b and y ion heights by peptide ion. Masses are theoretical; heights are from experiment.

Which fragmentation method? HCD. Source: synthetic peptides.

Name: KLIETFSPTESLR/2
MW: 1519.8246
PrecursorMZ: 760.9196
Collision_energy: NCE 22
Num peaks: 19
175.119 100 y1
242.186 356 b2
355.270 449 b3
375.235 191 y3
484.313 443 b4
585.361 355 b5
640.330 141 y11(2+)
696.872 146 y12(2+)
702.378 645 y6
732.429 473 b6
789.410 999 y7
819.461 339 b7
936.479 656 y8
1037.526 855 y9
1146.604 118 b10
1166.569 896 y10
1279.653 961 y11
1346.720 61 b12
1392.737 395 y12

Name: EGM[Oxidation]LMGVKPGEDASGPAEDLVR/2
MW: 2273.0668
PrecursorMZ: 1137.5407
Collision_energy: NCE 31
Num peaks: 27
175.119 140 y1
187.071 20 b2
334.107 143 b3
387.271 201 y3
447.191 60 b4
502.298 64 y4
578.231 43 b5
635.253 69 b6
706.836 52 y14(2+)
734.321 78 b7
770.884 191 y15(2+)
799.431 31 y7
848.929 41 y17(2+)
856.452 71 y8
862.416 26 b8
914.449 50 y18(2+)
943.484 56 y9
970.991 21 y19(2+)
1014.521 266 y10
1129.548 258 y11
1260.560 47 b12
1315.612 61 y13
1412.665 999 y14
1418.629 21 b14
1540.760 202 y15
1639.829 29 y16
1696.850 91 y17

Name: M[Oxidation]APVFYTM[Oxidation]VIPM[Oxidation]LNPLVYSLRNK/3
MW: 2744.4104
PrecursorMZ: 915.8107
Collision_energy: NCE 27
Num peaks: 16
219.080 352 b2
415.201 238 b4
545.324 138 y9(2+)
562.269 122 b5
780.436 243 y6
780.932 999 y13(2+)
837.474 214 y14(2+)
887.008 150 y15(2+)
1011.050 324 y17(2+)
1072.484 184 b9
1089.641 320 y9
1092.581 332 y18(2+)
1166.116 259 y19(2+)
1185.568 162 b10
1264.176 394 y21(2+)
1560.857 394 y13

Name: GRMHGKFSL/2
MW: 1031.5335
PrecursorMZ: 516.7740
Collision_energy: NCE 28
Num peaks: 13
132.102 209 y1
214.130 46 b2
219.134 282 y2
334.176 281 b6(2+)
366.202 84 y3
407.711 999 b7(2+)
451.227 852 b8(2+)
482.229 184 b4
494.297 82 y4
539.251 136 b5
551.319 100 y5
667.346 462 b6
819.418 68 y7

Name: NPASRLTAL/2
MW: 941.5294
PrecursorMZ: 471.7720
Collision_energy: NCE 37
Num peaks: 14
132.102 566 y1
203.139 253 y2
212.103 123 b2
283.140 35 b3
304.187 16 y3
414.751 110 y8(2+)
526.273 59 b5
573.372 78 y5
639.357 16 b6
660.404 808 y6
731.441 999 y7
740.405 52 b7
811.442 67 b8
828.494 171 y8

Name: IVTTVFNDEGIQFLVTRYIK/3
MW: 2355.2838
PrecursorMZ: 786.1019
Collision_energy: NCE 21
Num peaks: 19
147.113 11 y1
213.160 397 b2
260.197 5 y2
314.207 97 b3
415.255 51 b4
514.324 115 b5
661.392 15 b6
669.401 10 y11(2+)
680.409 5 y5
733.922 19 y12(2+)
775.435 11 b7
779.477 5 y6
791.435 35 y13(2+)
848.457 162 y14(2+)
921.991 837 y15(2+)
971.525 240 y16(2+)
1022.049 250 y17(2+)
1072.573 999 y18(2+)
1122.107 44 y19(2+)

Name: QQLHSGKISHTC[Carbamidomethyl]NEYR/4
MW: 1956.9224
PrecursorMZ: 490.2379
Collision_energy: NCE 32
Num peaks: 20
175.119 174 y1
257.124 89 b2
338.182 816 y2
371.153 92 y5(2+)
421.677 482 y6(2+)
455.551 78 y11(3+)
467.225 294 y3
484.561 819 y12(3+)
530.248 999 y13(3+)
533.722 326 y8(2+)
567.942 552 y14(3+)
581.268 855 y4
590.264 434 y9(2+)
610.629 95 y15(3+)
651.321 101 b6
654.312 166 y10(2+)
682.822 230 y11(2+)
726.338 636 y12(2+)
741.298 581 y5
842.346 498 y6